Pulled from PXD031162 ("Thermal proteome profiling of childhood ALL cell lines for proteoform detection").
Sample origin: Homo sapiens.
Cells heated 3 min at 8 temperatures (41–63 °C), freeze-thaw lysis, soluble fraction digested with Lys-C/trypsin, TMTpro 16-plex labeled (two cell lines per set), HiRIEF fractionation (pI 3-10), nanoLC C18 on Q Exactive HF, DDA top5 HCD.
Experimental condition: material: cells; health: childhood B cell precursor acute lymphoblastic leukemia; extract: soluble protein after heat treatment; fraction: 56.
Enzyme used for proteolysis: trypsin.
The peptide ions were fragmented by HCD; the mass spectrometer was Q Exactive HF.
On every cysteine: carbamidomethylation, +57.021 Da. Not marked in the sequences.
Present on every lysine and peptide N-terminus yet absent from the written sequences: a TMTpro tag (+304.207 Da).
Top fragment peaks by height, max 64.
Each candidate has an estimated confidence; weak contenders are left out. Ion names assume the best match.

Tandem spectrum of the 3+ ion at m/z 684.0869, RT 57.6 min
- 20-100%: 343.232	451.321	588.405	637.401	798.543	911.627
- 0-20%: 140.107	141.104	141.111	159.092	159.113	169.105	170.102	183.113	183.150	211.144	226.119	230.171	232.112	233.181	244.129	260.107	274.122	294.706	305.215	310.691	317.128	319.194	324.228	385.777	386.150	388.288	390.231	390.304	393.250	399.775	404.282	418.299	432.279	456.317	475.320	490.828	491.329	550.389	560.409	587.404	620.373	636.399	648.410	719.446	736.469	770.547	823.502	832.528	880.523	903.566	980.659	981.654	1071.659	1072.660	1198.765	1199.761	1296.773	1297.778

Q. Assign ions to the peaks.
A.
451.321  y1+
637.401  y2+
736.469  y3+
823.502  y4+
880.523  y5+
418.299  b1+
475.320  b2+
588.405  b3+
798.543  b5+
911.627  b6+
1071.659  b7+
620.373  y2-NH3+
310.691  y2-NH3++
719.446  y3-NH3+
1296.773  b10-H2O+
390.304  a1+
560.409  a3+
770.547  a5+
183.150  int(LP-CO)
211.144  int(LP)
226.119  int(VGS-H2O)
232.112  int(CV-CO)
244.129  int(VGS)
260.107  int(CV)
274.122  int(LC)
317.128  int(CVG)
324.228  int(LPI)
159.092  Imm-W
305.215  whole tag
1297.778  b10-H2O+ iso1

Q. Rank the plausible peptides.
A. IGLPILCVGSVWK
Confidence: confident

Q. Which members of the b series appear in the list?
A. b1, b2, b3, b5, b6 and b7.

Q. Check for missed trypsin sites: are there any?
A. None were missed.

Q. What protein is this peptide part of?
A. N-acetyl-D-glucosamine kinase (NAGK, Q9UJ70), residues 262 to 274.

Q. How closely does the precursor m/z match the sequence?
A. By calculation the m/z is 684.0841, which means an error of +4.0 ppm.